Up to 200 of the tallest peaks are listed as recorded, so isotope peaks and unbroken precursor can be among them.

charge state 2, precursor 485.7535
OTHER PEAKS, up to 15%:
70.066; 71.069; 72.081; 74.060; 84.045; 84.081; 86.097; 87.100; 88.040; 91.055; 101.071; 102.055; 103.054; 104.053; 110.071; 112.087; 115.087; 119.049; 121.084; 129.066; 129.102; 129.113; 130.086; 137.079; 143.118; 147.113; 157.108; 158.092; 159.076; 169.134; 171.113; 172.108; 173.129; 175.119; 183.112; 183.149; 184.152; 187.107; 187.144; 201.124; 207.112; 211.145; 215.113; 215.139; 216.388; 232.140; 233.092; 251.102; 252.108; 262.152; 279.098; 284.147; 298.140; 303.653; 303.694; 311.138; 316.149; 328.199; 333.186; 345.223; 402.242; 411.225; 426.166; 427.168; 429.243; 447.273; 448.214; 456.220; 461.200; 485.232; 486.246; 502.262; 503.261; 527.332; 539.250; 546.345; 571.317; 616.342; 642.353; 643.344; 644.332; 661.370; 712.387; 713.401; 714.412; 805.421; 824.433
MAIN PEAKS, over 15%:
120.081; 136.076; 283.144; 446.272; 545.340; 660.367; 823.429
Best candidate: FYDVTLGR (0.99)
Mods: none; Calculated mass: 969.4920 Da; Bonds covered: 7 of 7; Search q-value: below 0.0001; Protein's organism: Streptococcus mutans; Order not shown by the fragments: none
Matched peaks:
175.12 y1
232.14 y2
345.22 y3
446.27 y4
545.34 y5
660.37 y6
823.43 y7
311.14 b2
426.17 b3
157.11 y1-H2O
158.09 y1-NH3
215.11 y2-NH3
328.20 y3-NH3
429.24 y4-NH3
527.33 y5-H2O
642.35 y6-H2O
643.34 y6-NH3
805.42 y7-H2O
283.14 a2
143.12 internal LG-CO
171.11 internal LG
173.13 internal VT-CO
183.11 internal VT-H2O
187.14 internal TL-CO
201.12 internal VT
215.14 internal TL
251.10 internal YD-CO
279.10 internal YD
298.14 internal DVT-H2O
316.15 internal DVT
72.08 immonium V
74.06 immonium T
86.10 immonium L/I
88.04 immonium D
112.09 immonium R-NH3
120.08 immonium F
129.11 immonium R
136.08 immonium Y
87.10 immonium L/I iso1
121.08 immonium F iso1
137.08 immonium Y iso1
252.11 internal YD-CO iso1
284.15 a2 iso1
427.17 b3 iso1
447.27 y4 iso1
546.35 y5 iso1
661.37 y6 iso1
824.43 y7 iso1

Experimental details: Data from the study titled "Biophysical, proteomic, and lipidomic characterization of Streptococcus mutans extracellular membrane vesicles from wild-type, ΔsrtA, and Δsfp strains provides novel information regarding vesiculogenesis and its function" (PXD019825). Organism: Streptococcus mutans serotype C. Protein digestion was performed with trypsin. The data come from Q Exactive HF.